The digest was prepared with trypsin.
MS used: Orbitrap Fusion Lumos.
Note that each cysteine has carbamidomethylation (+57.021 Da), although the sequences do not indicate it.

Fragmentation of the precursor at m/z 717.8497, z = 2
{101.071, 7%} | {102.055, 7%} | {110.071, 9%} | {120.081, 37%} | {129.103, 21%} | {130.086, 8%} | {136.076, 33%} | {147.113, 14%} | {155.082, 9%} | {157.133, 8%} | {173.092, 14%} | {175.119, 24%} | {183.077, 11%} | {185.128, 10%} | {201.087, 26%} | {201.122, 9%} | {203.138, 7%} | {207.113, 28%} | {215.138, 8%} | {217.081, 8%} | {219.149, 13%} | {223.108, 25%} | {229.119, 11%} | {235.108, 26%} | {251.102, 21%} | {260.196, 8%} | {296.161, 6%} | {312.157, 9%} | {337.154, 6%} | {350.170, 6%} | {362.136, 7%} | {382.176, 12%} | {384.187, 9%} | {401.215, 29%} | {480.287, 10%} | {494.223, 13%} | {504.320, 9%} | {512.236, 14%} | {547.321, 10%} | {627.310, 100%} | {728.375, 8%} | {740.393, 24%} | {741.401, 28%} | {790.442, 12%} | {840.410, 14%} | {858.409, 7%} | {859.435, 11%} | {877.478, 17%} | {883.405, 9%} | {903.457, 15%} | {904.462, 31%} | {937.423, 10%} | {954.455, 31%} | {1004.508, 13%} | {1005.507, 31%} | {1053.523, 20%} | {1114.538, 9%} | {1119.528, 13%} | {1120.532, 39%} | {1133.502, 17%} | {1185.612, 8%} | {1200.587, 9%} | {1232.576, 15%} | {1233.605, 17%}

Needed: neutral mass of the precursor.
(m/z − 1.00728) × 2 = 1433.685 Da.

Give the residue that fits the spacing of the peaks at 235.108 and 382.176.
Difference 147.068, in line with phenylalanine (F) (residue mass 147.068).

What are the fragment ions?
y1+	147.113
y2+	260.196
y4+	480.287
y8+	840.410
y9+	954.455
y10+	1053.523
y11+	1200.587
b2+	235.108
b3+	382.176
y1-H2O+	129.103
y1-NH3+	130.086
a2+	207.113
immonium F	120.081
immonium Y	136.076

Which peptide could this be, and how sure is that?
AYFVNGSTDGYLK
Chance of being right: 99%

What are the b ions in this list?
b2 and b3.